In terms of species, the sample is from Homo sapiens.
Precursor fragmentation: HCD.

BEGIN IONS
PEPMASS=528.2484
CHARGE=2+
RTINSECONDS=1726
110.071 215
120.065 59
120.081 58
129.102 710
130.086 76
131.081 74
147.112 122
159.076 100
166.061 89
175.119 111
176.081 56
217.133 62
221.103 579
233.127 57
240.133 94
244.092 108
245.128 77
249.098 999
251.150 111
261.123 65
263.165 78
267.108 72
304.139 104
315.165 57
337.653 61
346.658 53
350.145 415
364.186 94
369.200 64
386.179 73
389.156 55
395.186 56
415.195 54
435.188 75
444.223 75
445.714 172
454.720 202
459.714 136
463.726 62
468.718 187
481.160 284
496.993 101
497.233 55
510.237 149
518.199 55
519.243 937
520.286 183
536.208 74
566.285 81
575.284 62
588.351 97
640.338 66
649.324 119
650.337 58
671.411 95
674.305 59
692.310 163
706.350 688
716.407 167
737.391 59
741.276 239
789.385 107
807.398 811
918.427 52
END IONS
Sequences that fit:
1. [Gln->pyro-Glu]-QHTGERPFT [99%]
Chemical formula: C46H66N14O15
Monoisotopic mass: 1054.4832 Da
Error: -0.9 ppm
Cleavages seen: 7 of 8
Protein: DNA-binding protein REPIN1 (REPIN1, Q9BWE0)
Species: Homo sapiens
Observed mass: 1054.482 Da
Order not fixed by the main ion series: Q1-H2
Annotated peaks: 120.065 is y1; 364.186 is y3; 520.286 is y4; 649.324 is y5; 706.350 is y6; 807.398 is y7; 249.098 is b2; 350.145 is b3; 536.208 is b5; 692.310 is b6; 346.658 is b6 2+; 395.186 is b7 2+; 468.718 is b8 2+; 789.385 is y7-H2O; 463.726 is y8-H2O 2+; 389.156 is b4-H2O; 518.199 is b5-H2O; 674.305 is b6-H2O; 337.653 is b6-H2O 2+; 386.179 is b7-H2O 2+; 918.427 is b8-H2O; 459.714 is b8-H2O 2+; 221.103 is a2; 519.243 is precursor-H2O 2+; 131.081 is int TG-CO; 159.076 is int TG; 217.133 is int PF-CO; 245.128 is int PF; 110.071 is H immonium; 120.081 is F immonium